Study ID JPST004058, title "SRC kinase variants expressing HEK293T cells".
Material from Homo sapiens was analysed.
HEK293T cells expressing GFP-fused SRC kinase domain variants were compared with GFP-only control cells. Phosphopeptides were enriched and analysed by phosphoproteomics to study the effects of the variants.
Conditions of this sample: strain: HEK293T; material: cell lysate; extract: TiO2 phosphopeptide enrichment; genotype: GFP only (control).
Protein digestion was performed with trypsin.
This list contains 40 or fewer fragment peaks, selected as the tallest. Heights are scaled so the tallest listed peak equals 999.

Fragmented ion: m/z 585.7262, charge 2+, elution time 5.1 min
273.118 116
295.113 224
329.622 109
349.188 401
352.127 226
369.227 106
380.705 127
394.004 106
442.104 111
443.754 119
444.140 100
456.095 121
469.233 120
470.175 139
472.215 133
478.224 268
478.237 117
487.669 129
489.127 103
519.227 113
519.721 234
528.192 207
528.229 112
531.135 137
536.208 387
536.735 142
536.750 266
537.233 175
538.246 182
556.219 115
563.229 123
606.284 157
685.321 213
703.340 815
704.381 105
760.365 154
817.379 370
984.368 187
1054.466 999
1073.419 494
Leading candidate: EGS(+79.97)GGPQESSR
Reliability: 0.99
Modifications: phosphorylation on S3; Chemical formula: C41H68N15O23P; Calculated mass: 1169.4350 Da; Error: +2.4 ppm; Cleavages seen: 7 of 10; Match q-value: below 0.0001; Organism: Homo sapiens; Neutral mass: 1169.438 Da; Order not fixed by the main ion series: E1-G2, S9-R11
Assignments: y3 349.188, y10-H3PO4²⁺ 472.215, y4 478.224, p-H3PO4²⁺ 536.735, p-H3PO4²⁺ M+1 537.233, y5 606.284, y6-H2O 685.321, y6 703.340, y7 760.365, y8 817.379, y9 984.368